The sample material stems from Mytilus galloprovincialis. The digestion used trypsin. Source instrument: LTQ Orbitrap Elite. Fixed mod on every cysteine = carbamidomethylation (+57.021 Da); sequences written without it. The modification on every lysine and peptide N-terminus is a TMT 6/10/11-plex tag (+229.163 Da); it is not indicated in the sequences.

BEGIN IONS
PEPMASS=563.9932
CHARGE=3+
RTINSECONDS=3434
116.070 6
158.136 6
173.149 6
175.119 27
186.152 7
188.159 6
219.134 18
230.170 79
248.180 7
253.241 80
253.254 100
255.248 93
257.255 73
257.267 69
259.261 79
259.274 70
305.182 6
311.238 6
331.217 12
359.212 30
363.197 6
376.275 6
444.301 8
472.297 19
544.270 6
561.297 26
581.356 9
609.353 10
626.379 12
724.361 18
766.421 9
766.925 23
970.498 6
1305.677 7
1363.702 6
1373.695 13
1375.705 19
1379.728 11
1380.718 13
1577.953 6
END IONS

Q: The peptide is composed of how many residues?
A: Residue count: 10.

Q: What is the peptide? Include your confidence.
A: ELHKYPTSTR
P(correct): 99%
Runners-up: -

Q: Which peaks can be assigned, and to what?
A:
  175.119 y1
  230.170 cleaved tag
  305.182 b3++
  331.217 a1
  359.212 b1
  363.197 y3
  444.301 a2
  472.297 b2
  544.270 y5-NH3
  561.297 y5
  581.356 a3
  609.353 b3
  724.361 y6

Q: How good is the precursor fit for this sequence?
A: Compared with the calculated m/z (563.9945), the error amounts to -2.2 ppm.

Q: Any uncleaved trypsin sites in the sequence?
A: The missed-cleavage count is 1, with no cut after K4.

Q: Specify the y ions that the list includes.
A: y1, y3, y5 and y6.

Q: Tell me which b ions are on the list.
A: b1, b2 and b3.